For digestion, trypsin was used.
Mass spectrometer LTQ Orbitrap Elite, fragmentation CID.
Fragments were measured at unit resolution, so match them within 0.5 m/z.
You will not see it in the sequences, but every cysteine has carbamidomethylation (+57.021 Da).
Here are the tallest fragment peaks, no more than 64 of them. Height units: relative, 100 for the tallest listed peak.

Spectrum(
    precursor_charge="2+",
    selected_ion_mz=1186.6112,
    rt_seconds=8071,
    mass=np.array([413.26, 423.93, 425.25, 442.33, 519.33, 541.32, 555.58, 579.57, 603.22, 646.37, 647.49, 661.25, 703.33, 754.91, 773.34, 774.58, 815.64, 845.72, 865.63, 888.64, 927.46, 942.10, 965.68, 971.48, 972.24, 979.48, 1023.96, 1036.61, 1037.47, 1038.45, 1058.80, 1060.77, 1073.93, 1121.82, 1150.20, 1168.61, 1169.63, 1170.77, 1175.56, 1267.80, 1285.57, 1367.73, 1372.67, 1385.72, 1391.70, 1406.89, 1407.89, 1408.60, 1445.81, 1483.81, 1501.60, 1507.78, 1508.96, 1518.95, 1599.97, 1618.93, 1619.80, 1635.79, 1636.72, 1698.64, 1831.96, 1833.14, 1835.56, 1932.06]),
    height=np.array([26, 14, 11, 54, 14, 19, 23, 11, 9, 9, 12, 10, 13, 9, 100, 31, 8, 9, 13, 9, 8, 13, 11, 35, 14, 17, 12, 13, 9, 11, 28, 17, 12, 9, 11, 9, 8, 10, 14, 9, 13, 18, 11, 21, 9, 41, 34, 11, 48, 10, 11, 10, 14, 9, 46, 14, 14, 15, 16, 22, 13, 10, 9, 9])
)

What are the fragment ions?
442.33 → y4
555.58 → y5 +I
773.34 → y7 +SM
888.64 → y8 +D
1058.80 → y10 +AV
1406.89 → y13 +GYK
1507.78 → y14 +T
1635.79 → y15 +Q
1831.96 → y17 +PV
1038.45 → y19(2+) +DQ
413.26 → b4
541.32 → b5 +Q
865.63 → b8 +PVQ
1385.72 → b13
1599.97 → b15 +VD
425.25 → y4-17
1618.93 → y15-17
1168.61 → b11-18
1367.73 → b13-18
1407.89 → y13+i
1619.80 → y15-17+i
1636.72 → y15+i
1833.14 → y17+i

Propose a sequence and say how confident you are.
(pyro)-QSVDQPVQTGYKAVDSMIPIGR [0.99]

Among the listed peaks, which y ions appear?
y4, y5, y7, y8, y10, y13, y14, y15, y17 and y19.

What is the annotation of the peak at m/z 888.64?
At m/z 888.64 the ion is y8, which denotes the last 8 residues (DSMIPIGR), charge 1+.

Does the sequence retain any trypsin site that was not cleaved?
1; cleavage was missed after K12.